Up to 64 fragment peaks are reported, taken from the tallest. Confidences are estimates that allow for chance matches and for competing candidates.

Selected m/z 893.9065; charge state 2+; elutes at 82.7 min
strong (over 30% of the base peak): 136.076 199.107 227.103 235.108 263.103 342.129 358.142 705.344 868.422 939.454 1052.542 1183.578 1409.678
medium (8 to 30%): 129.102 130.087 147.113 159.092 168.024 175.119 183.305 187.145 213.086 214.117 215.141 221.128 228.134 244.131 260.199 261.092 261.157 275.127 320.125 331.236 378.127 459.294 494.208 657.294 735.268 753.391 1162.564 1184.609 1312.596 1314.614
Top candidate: DFDPEMLADMYQAIK
Probability correct: 99%
Alternatives: none close
Calculated monoisotopic mass: 1785.7954 Da; Error: +1.7 ppm; Share of listed intensity explained: 78%; Bonds covered: 11 of 14
Explained peaks: 235.108 a2, 227.103 internal-PE, 939.454 y8, 358.142 internal-PEM, 136.076 immonium Y, 263.103 b2, 1409.678 y12, 342.129 internal-DPE, 1052.542 y9, 1183.578 y10, 868.422 y7, 705.344 y12^2, 199.107 internal-PE-28, 331.236 y3, 753.391 y6, 147.113 y1, 378.127 b3, 459.294 y4, 657.294 internal-PEMLAD, 213.086 internal-DP, 735.268 b6, 260.199 y2, 129.102 y1-18, 130.087 y1-17, 261.092 internal-EM, 494.208 internal-MYQA

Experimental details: Proteolysis: trypsin. Fragmented by HCD.